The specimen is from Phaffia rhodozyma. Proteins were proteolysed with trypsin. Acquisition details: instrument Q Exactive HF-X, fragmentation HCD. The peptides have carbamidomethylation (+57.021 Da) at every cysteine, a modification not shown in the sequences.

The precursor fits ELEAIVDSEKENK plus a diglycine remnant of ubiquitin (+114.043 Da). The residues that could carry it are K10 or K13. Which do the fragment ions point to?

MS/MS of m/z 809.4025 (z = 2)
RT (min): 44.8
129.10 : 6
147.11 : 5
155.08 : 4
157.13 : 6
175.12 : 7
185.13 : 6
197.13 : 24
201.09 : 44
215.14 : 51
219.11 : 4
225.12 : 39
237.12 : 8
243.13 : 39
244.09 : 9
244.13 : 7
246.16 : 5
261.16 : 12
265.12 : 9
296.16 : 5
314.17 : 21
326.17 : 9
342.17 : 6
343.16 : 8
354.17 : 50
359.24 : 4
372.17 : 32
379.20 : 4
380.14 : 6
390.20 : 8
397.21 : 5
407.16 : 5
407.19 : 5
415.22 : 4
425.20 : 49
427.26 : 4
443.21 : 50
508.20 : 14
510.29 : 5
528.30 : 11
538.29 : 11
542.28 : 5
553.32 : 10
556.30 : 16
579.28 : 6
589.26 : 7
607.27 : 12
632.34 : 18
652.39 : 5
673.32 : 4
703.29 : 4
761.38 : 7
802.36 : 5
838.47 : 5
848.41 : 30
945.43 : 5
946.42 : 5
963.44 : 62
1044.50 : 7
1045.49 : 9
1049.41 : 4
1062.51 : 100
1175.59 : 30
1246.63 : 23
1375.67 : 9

It sits on K10: ELEAIVDSEK[+114.0429]ENK. Fits K10, not K13: y1 at 147.11 and y3 at 390.20.

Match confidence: high
Interpreted peaks:
ion	m/z
y8	1062.51
y7	963.44
a2	215.14
b3-18	354.17
b4	443.21
b4-18	425.20
EA internal	201.09
b2	243.13
b2-18	225.12
b3	372.17
y6	848.41
y9	1175.59
y10	1246.63
LEA internal	314.17
y4	632.34
b5	556.30
y2	261.16
a5	528.30
b5-18	538.29
EN internal	244.09
y11	1375.67
y8-17	1045.49
y3	390.20
y2-17	244.13
y8-18	1044.50
y5	761.38
y1-18	129.10
AI internal	185.13
AI-28 internal	157.13
y1	147.11
y7-17	946.42
LEA-18 internal	296.16
y7-18	945.43
a4	415.22
LEAI internal	427.26